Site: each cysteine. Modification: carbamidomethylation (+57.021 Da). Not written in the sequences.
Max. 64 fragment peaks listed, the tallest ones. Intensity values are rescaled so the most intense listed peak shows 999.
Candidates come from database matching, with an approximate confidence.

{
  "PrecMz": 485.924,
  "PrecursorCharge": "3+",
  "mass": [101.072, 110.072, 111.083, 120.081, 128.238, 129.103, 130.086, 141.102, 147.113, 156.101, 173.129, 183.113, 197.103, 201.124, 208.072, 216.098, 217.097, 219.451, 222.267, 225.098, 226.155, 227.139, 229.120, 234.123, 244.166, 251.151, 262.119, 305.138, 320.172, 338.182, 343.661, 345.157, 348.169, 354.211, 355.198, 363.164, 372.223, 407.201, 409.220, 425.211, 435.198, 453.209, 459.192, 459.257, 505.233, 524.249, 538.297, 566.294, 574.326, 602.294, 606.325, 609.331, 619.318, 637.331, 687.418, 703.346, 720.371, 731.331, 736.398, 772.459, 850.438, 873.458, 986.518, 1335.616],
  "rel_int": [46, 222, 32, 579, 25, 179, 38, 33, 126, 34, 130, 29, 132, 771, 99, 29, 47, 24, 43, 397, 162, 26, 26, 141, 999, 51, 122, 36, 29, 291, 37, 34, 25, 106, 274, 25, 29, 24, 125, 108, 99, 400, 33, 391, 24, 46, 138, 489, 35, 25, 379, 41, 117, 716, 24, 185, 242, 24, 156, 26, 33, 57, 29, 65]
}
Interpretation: DLSHLAVNFSQPK (prob. 99%)
Theoretical neutral mass: 1454.7518 Da | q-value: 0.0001 | Protein's organism: Verticillium dahliae | Order not fixed by the main ion series: D1-L2, S3-H4
Annotation:
imm(Q): 101.072
imm(H): 110.072
imm(F): 120.081
y1-H2O: 129.103
y1-NH3: 130.086
y1: 147.113
internal SH-CO: 197.103
a2: 201.124
internal SQ: 216.098
internal SH: 225.098
y2-H2O: 226.155
y2-NH3: 227.139
b2: 229.120
internal NF-CO: 234.123
y2: 244.166
internal HL: 251.151
internal NF: 262.119
internal LSH-H2O: 320.172
internal LSH: 338.182
internal FSQ-H2O: 345.157
y3-H2O: 354.211
y3-NH3: 355.198
internal FSQ: 363.164
y3: 372.223
internal SHLA: 409.220
a4: 425.211
b4-H2O: 435.198
b4: 453.209
y4: 459.257
a5: 538.297
b5: 566.294
y5: 606.325
a6: 609.331
b6-H2O: 619.318
b6: 637.331
y6-NH3: 703.346
y6: 720.371
b7: 736.398
b8: 850.438

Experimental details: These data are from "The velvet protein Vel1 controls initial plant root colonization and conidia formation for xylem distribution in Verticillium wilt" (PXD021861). Sampled organism(s): Verticillium dahliae JR2. Protease used: trypsin. Measured on Q Exactive HF. Multiply charged fragments may be listed at their singly charged m/z, since the data were charge-deconvoluted.